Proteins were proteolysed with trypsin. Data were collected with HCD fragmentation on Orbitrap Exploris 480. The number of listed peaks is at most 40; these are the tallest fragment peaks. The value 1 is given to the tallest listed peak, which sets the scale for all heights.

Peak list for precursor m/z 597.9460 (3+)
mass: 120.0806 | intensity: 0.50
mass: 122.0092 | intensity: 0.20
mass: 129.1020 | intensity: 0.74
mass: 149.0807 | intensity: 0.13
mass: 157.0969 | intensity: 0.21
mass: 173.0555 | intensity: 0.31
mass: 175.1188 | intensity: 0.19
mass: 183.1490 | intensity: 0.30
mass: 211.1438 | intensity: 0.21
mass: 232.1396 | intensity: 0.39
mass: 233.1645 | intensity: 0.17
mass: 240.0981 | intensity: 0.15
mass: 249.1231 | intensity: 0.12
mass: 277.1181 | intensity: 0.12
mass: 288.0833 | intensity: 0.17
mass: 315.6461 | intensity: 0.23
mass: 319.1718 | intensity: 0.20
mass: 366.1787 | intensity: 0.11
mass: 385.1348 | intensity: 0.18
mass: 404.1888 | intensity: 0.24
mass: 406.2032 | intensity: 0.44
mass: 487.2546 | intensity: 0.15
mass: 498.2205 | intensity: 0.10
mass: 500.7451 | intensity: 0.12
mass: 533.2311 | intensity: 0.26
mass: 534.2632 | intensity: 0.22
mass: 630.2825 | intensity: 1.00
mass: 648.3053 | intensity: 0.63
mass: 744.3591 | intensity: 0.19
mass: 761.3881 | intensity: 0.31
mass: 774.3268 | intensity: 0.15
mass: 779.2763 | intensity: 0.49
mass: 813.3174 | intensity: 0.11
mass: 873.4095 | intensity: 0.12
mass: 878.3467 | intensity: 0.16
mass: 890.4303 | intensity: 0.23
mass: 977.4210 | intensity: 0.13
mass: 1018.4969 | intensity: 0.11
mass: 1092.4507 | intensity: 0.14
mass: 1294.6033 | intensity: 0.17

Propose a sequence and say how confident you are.
#1 DGDPLFEQELNQSGSR | strong, 90%

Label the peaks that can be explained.
120.0806 imm. F; 173.0555 b(2); 175.1188 y(1); 183.1490 internal PL-CO; 211.1438 internal PL; 249.1231 internal FE-CO; 277.1181 internal FE; 288.0833 b(3); 319.1718 y(3); 385.1348 b(4); 406.2032 y(4); 487.2546 internal PLFE; 498.2205 b(5); 500.7451 y(9)-H2O 2+; 534.2632 y(5); 648.3053 y(6); 744.3591 y(7)-NH3; 761.3881 y(7); 774.3268 b(7); 873.4095 y(8)-NH3; 890.4303 y(8); 1018.4969 y(9); 1294.6033 y(11)